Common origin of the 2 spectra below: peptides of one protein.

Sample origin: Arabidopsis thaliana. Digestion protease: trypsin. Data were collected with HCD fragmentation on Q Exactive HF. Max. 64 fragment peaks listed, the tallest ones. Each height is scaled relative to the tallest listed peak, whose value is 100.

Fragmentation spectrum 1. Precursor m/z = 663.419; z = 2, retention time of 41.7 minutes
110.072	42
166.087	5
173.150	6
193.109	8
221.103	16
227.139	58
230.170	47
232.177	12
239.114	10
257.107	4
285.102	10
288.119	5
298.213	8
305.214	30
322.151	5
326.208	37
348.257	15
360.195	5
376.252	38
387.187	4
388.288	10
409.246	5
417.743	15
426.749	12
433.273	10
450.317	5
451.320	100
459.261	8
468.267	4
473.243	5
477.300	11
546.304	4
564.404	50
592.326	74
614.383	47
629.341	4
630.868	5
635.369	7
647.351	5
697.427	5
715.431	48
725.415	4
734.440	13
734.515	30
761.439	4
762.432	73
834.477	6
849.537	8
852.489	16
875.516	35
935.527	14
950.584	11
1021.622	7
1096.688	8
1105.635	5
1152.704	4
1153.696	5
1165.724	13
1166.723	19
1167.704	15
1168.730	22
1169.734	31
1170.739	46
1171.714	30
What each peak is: 451.32 (y1 +K(tmtpro)), 564.40 (y2 +I), 734.52 (y4 +AV), 849.54 (y5 +D), 950.58 (y6 +T), 376.25 (b1 +(tmtpro)-A), 477.30 (b2 +T), 592.33 (b3 +D), 762.43 (b5 +AV), 875.52 (b6 +I), 348.26 (a1), 734.44 (a5), 288.12 (TDA internal), 387.19 (TDAV internal), 305.21 (tag ion)
First choice: (tmtpro)-ATDAVIK(tmtpro)
Estimated confidence: 0.90

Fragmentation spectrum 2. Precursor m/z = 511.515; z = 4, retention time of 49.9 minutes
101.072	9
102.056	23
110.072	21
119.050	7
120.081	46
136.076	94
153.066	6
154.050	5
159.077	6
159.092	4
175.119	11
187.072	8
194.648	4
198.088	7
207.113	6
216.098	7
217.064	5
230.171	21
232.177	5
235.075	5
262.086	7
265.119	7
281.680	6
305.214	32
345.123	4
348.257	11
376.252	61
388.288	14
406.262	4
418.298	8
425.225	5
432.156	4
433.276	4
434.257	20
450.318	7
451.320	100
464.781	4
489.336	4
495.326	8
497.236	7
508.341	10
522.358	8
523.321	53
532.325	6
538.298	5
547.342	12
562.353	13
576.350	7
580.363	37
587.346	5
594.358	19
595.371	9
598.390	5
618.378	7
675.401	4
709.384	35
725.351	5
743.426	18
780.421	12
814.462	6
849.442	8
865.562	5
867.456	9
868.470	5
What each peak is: 451.32 (y1 +K(tmtpro)), 580.36 (y2 +E), 743.43 (y3 +Y), 814.46 (y4 +A), 725.35 (y10^2), 376.25 (b1 +(tmtpro)-A), 523.32 (b2 +F), 594.36 (b3 +A), 709.38 (b4 +D), 780.42 (b5 +A), 867.46 (b6 +S), 562.35 (y2-H2O), 281.68 (y2-H2O^2), 576.35 (b3-H2O), 849.44 (b6-H2O), 348.26 (a1), 495.33 (a2), 159.08 (AS internal), 187.07 (AD internal), 198.09 (NT-H2O internal), 216.10 (NT internal), 217.06 (SM(ox)-H2O internal), 235.08 (SM(ox) internal), 262.09 (M(ox)N internal), 102.06 (immonium E), 120.08 (immonium F), 136.08 (immonium Y), 305.21 (tag ion)
First choice: (tmtpro)-AFADASM(ox)NTAYEK(tmtpro)
Estimated confidence: 0.99

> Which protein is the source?
Cytosolic isocitrate dehydrogenase [NADP] (CICDH, Q9SRZ6).

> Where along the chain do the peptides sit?
ATDAVIK (143-149), AFADASMNTAYEK (191-203).

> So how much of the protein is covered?
The sequence coverage is 20 of 410 residues, equal to 5%.